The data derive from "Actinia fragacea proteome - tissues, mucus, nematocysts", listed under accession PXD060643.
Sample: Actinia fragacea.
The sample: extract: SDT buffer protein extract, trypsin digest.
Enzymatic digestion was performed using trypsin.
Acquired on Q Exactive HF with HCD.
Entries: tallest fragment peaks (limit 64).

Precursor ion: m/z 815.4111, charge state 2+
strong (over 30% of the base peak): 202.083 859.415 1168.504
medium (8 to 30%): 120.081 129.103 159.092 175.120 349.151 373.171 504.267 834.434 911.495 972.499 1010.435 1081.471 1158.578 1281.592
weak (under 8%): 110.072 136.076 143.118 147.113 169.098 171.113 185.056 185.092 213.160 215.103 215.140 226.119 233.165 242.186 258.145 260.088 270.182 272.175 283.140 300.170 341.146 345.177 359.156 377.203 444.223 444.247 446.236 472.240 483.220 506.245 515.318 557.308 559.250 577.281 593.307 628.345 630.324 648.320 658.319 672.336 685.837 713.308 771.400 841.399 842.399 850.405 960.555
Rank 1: VDSGLWIPNAAETEK
Conf.: almost certain, 99%
Modified residues: none; Calculated monoisotopic mass: 1628.8046 Da; Intensity explained: 46%; Bonds covered: 10 of 14; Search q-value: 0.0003; Protein match: Hsp90 chaperone protein kinase-targeting subunit (LOC116294142, A0A6P8HY62); Protein positions: 336-350; Precursor neutral mass: 1628.808 Da
Peak annotations: 129.10 y1-H2O | 147.11 y1 | 159.09 W immonium | 215.10 b2 | 258.15 y2-H2O | 260.09 DSG internal | 283.14 PNA internal | 341.15 b4-H2O | 359.16 b4 | 373.17 y7-NH3^2 | 377.20 y3 | 444.22 SGLW internal | 444.25 a5 | 472.24 b5 | 483.22 PNAAE internal | 506.25 y4 | 577.28 y5 | 630.32 a6 | 648.32 y6 | 658.32 b6 | 771.40 b7 | 841.40 y8-H2O | 859.42 y8 | 972.50 y9 | 1158.58 y10